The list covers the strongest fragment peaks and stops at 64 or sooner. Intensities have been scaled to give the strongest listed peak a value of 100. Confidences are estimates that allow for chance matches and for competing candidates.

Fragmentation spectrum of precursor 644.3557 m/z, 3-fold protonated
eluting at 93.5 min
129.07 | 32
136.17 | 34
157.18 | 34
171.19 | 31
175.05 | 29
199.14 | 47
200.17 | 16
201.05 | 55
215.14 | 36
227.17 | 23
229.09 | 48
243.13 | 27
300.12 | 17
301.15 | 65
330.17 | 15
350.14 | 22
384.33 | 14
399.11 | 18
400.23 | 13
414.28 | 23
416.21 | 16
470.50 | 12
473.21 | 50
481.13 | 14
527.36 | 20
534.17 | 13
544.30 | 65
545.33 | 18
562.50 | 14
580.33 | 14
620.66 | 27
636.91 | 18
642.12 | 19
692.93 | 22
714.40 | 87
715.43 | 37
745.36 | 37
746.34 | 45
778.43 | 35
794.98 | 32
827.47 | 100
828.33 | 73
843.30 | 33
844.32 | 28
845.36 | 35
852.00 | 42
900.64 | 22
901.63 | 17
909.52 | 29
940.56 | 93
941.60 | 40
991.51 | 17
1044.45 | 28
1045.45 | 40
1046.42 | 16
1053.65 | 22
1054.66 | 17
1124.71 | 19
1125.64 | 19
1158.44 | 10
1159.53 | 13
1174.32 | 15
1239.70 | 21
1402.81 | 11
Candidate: LDNGEYDAIILAVAGLKR
Estimated probability: 99%
Mods: none; Theoretical neutral mass: 1930.0524 Da; Precursor error: -3.7 ppm; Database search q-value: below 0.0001; Measured neutral mass: 1930.045 Da; Residues the ladder does not order: G4-E5, A12-V13, L16-K17
Peak labels:
136.17 → immonium Y
175.05 → y1
201.05 → a2
229.09 → b2
414.28 → y8^2 or y12^3
416.21 → y3
473.21 → y4
527.36 → y10^2 or y5-NH3
544.30 → y5
545.33 → y5+i
620.66 → y12^2
692.93 → y13-H2O^2
714.40 → y7
715.43 → y7+i
794.98 → y15^2
827.47 → y8
852.00 → y16^2
900.64 → y17-H2O^2
909.52 → y17^2
940.56 → y9
941.60 → y9+i
991.51 → b9
1053.65 → y10
1054.66 → y10+i
1124.71 → y11
1239.70 → y12
1402.81 → y13

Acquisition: Protease: trypsin. MS/MS on Orbitrap Fusion, fragmentation by HCD. Fragments were measured at unit resolution, so match them within 0.5 m/z.